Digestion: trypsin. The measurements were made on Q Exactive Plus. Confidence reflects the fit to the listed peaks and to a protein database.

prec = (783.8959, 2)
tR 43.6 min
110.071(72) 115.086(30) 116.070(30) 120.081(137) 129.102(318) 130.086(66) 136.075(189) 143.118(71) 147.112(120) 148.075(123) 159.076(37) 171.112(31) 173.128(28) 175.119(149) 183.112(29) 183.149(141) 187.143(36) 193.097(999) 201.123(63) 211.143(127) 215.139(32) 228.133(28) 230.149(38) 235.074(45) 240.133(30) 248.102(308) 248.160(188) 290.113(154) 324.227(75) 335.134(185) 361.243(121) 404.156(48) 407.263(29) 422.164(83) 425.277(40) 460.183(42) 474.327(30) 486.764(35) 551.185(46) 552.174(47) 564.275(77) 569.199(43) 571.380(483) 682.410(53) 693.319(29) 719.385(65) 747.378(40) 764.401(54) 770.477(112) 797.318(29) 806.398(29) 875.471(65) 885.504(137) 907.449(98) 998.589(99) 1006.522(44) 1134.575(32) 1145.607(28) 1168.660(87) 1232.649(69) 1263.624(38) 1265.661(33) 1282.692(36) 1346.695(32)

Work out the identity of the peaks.
129.102 (y1-18), 130.086 (y1-17), 136.075 (Y immonium), 147.112 (y1), 183.149 (internal PL-28), 187.143 (internal LT-28), 193.097 (a1), 211.143 (internal PL), 215.139 (internal LT), 230.149 (y2-18), 235.074 (internal SM[Oxidation]), 248.160 (y2), 324.227 (internal PLL), 335.134 (b2), 361.243 (y3), 404.156 (b3-18), 422.164 (b3), 425.277 (internal PLLT), 474.327 (y4), 551.185 (b4-18), 552.174 (b4-17), 569.199 (b4), 571.380 (y5), 682.410 (y6-17), 770.477 (y7), 797.318 (b6), 885.504 (y8), 998.589 (y9), 1145.607 (y10), 1168.660 (y11-64), 1232.649 (y11), 1282.692 (y12-64), 1346.695 (y12)

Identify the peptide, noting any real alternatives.
[Carbamidomethyl]-YNSM[Oxidation]LDAQPLLTK
Posterior probability: 85%
Not ruled out: none of these [15%]